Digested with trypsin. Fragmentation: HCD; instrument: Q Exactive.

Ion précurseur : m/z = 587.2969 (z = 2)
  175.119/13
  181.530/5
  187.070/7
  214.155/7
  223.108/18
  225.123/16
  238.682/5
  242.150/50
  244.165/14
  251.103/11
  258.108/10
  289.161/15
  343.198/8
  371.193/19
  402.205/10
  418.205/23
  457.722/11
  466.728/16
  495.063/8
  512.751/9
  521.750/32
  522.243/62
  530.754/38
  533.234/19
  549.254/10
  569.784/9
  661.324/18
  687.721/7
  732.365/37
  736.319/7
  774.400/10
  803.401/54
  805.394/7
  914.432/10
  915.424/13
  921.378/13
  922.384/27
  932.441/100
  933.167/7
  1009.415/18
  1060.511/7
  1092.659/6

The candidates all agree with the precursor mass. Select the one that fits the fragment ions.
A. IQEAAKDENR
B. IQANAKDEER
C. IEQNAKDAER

The answer is A. Tally of matched b and y ions: 14 for A, 7 for B and 6 for C.

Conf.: 99%
Annotation:
| m/z | ion |
|---|---|
| 175.119 | y1 |
| 214.155 | a2 |
| 225.123 | b2-NH3 |
| 242.150 | b2 |
| 258.108 | internal QE |
| 289.161 | y2 |
| 343.198 | a3 |
| 371.193 | b3 |
| 402.205 | y7^2 |
| 418.205 | y3 |
| 457.722 | y8-H2O^2 |
| 466.728 | y8^2 |
| 521.750 | y9-H2O^2 |
| 522.243 | y9-NH3^2 |
| 530.754 | y9^2 |
| 533.234 | y4 |
| 661.324 | y5 |
| 732.365 | y6 |
| 803.401 | y7 |
| 914.432 | y8-H2O |
| 915.424 | y8-NH3 |
| 932.441 | y8 |
| 1060.511 | y9 |